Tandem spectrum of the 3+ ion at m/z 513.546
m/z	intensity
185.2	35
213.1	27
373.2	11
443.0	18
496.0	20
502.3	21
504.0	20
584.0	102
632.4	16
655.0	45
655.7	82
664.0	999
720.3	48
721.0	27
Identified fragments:
502.3 y8²⁺
584.0 y9²⁺ +Y
664.0 y10²⁺ +C(cam)
720.3 y11²⁺ +I
213.1 b2 +VI
373.2 b3 +C(cam)
655.0 y10-H2O²⁺
655.7 y10-NH3²⁺
185.2 a2
Proposed peptide: VIC(cam)YGDHC(cam)EEEK (confidence 90%)
Mods: carbamidomethylation on C3 and carbamidomethylation on C8; Monoisotopic mass: 1537.6177 Da; Matched intensity: 93%; Cleavages seen: 4 of 11; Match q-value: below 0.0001; Residues whose order the peaks leave open: G5-K12

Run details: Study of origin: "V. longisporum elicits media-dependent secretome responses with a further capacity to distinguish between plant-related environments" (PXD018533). Sample from Verticillium longisporum. The study compares the secreted proteins (exoproteome) of the vascular plant pathogen Verticillium longisporum grown in different media, including non-plant media, pectin-rich simulated xylem medium and xylem sap extracted from Brassica napus. Pre-grown mycelium was shifted into each medium for four days, and supernatant proteins were analysed by gel-based label-free LC-MS/MS. The sample: strain: Vl43; material: culture supernatant (exoproteome); medium: simulated xylem medium; time: 4 days in test medium after 4 days pre-culture. The digestion used trypsin. Acquired on LTQ Orbitrap Velos with CID. Fragments were measured at unit resolution, so match them within 0.5 m/z.